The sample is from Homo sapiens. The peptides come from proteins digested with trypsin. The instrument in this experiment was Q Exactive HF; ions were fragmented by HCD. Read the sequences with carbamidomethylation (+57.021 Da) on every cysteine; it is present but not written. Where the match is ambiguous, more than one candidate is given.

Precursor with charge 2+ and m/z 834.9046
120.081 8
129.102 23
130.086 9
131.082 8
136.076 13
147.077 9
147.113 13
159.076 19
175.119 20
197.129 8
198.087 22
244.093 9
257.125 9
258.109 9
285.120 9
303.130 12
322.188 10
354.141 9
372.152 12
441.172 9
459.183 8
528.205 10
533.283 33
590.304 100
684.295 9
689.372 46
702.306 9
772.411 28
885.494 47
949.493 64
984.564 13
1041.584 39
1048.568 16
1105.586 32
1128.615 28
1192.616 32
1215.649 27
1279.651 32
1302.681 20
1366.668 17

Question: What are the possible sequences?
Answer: GTGSSSSGVLM(ox)VGPNFR - 99%

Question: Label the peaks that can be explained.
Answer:
| m/z | ion |
|---|---|
| 120.081 | Imm-F |
| 131.082 | a2 |
| 159.076 | b2 |
| 175.119 | y1 |
| 198.087 | b3-H2O |
| 285.120 | b4-H2O |
| 303.130 | b4 |
| 322.188 | y2 |
| 372.152 | b5-H2O |
| 459.183 | b6-H2O |
| 533.283 | y4 |
| 590.304 | y5 |
| 689.372 | y6 |
| 702.306 | b9-H2O |
| 772.411 | y7-CH4SO |
| 885.494 | y8-CH4SO |
| 949.493 | y8 |
| 984.564 | y9-CH4SO |
| 1041.584 | y10-CH4SO |
| 1048.568 | y9 |
| 1105.586 | y10 |
| 1128.615 | y11-CH4SO |
| 1192.616 | y11 |
| 1215.649 | y12-CH4SO |
| 1279.651 | y12 |
| 1302.681 | y13-CH4SO |
| 1366.668 | y13 |

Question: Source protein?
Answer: Casein kinase I isoform gamma-3 (CSNK1G3, Q9Y6M4), residues 28 to 44.